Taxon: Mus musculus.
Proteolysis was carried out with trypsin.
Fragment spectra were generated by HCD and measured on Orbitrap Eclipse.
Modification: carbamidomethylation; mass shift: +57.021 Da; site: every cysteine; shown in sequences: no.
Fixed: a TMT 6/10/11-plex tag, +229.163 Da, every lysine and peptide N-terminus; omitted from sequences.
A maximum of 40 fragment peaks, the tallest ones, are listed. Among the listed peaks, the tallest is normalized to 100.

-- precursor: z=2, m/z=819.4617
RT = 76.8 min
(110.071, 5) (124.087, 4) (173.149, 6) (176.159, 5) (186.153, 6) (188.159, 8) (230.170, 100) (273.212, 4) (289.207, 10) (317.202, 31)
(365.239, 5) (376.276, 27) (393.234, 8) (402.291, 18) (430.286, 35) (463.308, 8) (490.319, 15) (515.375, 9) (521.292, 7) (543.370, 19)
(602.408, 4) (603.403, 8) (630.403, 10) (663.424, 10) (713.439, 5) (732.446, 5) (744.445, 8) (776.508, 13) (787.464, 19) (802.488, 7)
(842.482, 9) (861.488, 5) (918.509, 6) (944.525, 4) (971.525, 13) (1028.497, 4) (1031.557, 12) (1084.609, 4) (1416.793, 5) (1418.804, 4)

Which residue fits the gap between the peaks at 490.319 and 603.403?
Observed 113.084, residue mass 113.084, matched to leucine or isoleucine (L/I).

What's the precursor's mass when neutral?
Computed: 1636.909 Da. Method: (m/z − 1.00728) × 2.

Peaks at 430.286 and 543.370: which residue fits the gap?
Between the peaks lies a gap of 113.084, matching leucine or isoleucine (L/I), for which the residue mass is 113.084.

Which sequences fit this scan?
SLISM[Oxidation]EEINK (confidence 99%)

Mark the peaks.
230.170 intact tag; 289.207 a1; 317.202 b1; 376.276 y1; 402.291 a2; 430.286 b2; 490.319 y2; 515.375 a3; 543.370 b3; 602.408 a4; 603.403 y3; 630.403 b4; 713.439 b5-CH4SO; 732.446 y4; 787.464 prec-CH4SO²⁺; 842.482 b6-CH4SO; 861.488 y5; 944.525 y6-CH4SO; 971.525 b7-CH4SO; 1031.557 y7-CH4SO; 1084.609 b8-CH4SO

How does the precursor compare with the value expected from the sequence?
The calculated m/z comes out at 819.4629, for an error of -1.4 ppm.

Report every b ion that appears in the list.
b1, b2, b3 and b4.

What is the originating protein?
Translin-associated protein X (Tsnax, Q9QZE7), residues 141 to 150.